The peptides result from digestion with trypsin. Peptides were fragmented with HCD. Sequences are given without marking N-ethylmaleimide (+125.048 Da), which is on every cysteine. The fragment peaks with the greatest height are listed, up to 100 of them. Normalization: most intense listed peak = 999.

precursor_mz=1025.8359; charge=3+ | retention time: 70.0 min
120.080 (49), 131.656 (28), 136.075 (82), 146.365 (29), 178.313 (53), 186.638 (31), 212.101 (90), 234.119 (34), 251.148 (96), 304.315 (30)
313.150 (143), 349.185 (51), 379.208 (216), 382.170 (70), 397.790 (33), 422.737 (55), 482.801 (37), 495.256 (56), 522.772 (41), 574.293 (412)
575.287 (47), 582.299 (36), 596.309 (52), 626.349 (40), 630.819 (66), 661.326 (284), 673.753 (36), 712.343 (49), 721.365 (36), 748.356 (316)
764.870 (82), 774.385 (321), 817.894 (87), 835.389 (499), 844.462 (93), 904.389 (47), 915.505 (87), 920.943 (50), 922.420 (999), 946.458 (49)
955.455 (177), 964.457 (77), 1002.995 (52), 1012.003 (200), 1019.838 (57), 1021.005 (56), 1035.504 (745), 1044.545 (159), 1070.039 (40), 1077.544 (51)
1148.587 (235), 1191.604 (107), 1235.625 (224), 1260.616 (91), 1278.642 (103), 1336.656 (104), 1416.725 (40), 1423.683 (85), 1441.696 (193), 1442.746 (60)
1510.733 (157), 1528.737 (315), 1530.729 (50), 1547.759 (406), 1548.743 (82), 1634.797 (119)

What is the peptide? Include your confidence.
IHQPSPLAAEFSYSPNTSLLSSSSPQSSR (confidence 99%)

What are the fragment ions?
F immonium = 120.080, Y immonium = 136.075, PN internal = 212.101, b2+ = 251.148, QPS internal = 313.150, y3+ = 349.185, b3+ = 379.208, b8++ = 422.737, b10++ = 522.772, y5+ = 574.293, b11++ = 596.309, PNTSLL internal = 626.349, b12-H2O++ = 630.819, y6+ = 661.326, b13-H2O++ = 712.343, b13++ = 721.365, y7+ = 748.356, b14++ = 764.870, y15++ = 774.385, y16++ = 817.894, y8+ = 835.389, b8+ = 844.462, b9+ = 915.505, b17++ = 920.943, y9+ = 922.420, b18-H2O++ = 955.455, b18++ = 964.457, b19-H2O++ = 1012.003, parent-H2O+++ = 1019.838, b19++ = 1021.005, y10+ = 1035.504, b10+ = 1044.545, b20++ = 1077.544, y11+ = 1148.587, b11+ = 1191.604, y12+ = 1235.625, b12-H2O+ = 1260.616, b12+ = 1278.642, y13+ = 1336.656, b13-H2O+ = 1423.683, b13+ = 1441.696, b14-H2O+ = 1510.733, b14+ = 1528.737, y15-NH3+ = 1530.729, y15+ = 1547.759, y16+ = 1634.797

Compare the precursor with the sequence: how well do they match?
Calculated m/z: 1025.8388; error: -2.8 ppm.

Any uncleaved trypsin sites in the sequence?
No missed cleavages.

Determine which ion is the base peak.
m/z 922.420 is due to y9+, that is, the last 9 residues (SSSSPQSSR), charge 1+.